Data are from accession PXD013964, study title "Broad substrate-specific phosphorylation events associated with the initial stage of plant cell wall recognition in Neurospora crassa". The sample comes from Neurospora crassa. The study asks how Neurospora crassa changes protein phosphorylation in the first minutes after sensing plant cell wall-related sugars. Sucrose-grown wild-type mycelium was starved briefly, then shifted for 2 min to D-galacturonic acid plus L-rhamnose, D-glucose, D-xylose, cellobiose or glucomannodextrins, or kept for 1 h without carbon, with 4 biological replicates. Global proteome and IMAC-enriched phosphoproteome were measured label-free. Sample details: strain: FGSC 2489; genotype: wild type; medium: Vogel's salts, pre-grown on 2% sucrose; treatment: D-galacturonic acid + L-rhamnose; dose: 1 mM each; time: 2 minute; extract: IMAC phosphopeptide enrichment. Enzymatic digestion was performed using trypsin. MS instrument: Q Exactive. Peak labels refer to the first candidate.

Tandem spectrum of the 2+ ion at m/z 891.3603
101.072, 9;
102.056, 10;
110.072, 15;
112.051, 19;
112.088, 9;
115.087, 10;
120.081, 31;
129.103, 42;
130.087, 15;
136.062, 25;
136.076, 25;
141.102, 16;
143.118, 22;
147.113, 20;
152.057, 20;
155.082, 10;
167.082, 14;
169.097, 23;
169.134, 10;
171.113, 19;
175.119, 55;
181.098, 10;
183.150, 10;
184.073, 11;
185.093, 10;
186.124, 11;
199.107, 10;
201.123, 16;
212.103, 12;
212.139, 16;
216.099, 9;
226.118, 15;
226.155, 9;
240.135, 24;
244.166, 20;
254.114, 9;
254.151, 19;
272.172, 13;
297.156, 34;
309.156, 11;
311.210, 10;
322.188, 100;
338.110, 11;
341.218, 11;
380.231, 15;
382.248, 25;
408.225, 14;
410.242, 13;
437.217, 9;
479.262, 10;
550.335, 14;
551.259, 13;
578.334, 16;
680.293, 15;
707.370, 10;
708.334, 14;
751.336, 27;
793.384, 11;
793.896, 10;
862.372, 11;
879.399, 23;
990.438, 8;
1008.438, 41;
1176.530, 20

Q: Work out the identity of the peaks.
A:
* 101.07 = immonium Q
* 102.06 = immonium E
* 112.09 = immonium R-NH3
* 120.08 = immonium F
* 143.12 = a(2)
* 171.11 = b(2)
* 175.12 = y(1)
* 240.14 = b(3)-H3PO4
* 297.16 = b(4)-H3PO4
* 322.19 = y(2)
* 338.11 = b(3)
* 410.24 = b(5)-H3PO4
* 437.22 = y(3)
* 551.26 = y(4)
* 680.29 = y(5)
* 751.34 = y(6)
* 862.37 = y(7)-NH3
* 879.40 = y(7)
* 990.44 = y(8)-H2O
* 1008.44 = y(8)
* 1176.53 = y(10)-H3PO4

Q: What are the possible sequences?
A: AVS(ph)GIS(ph)VEQAENDFR
Posterior probability: 99%

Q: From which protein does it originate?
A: ATP-binding cassette transporter (NCU10009, Q7S0J7), residues 50 to 64.

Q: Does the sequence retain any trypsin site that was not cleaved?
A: The peptide contains none.